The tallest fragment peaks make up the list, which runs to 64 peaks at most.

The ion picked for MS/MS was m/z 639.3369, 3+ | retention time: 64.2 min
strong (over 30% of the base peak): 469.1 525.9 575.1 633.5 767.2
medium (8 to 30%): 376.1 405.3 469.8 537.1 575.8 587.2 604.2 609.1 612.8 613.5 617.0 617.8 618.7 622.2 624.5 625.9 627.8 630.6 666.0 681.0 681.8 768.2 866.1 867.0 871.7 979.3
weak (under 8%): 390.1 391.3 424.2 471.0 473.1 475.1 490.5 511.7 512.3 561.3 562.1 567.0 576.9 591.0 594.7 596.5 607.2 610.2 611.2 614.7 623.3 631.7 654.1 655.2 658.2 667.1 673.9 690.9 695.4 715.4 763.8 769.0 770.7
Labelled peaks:
mz,ion
390.1,y3 +QSR
537.1,y4 +F
666.0,y5 +E
767.2,y6 +T
866.1,y7 +V
979.3,y8 +L
424.2,b2 +[TMT6plex]-GH
405.3,b5^2 +WAQ
469.1,b6^2 +Q
525.9,b7^2 +L
575.1,b8^2 +V
625.9,b9^2 +T
763.8,b11^2 +EF
871.7,b13^2 +QS
681.0,b4 or b10-H2O^2
633.5,prec-H2O^3
667.1,y5 iso1
768.2,y6 iso1
Plausible peptides:
  [TMT6plex]-GHWAQQLVTEFQSR	99%
Modified residues: a TMT 6/10/11-plex tag on the N-terminus; Share of listed intensity explained: 47%; Neutral mass: 1914.989 Da; Stretches of unproven order: G1-H2, W3-Q5, Q12-S13

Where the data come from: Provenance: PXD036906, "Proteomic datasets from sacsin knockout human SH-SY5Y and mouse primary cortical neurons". organism=Mus musculus. Proteins were proteolysed with trypsin. Which fragmentation method? CID. Fragment tolerance: 0.5 m/z.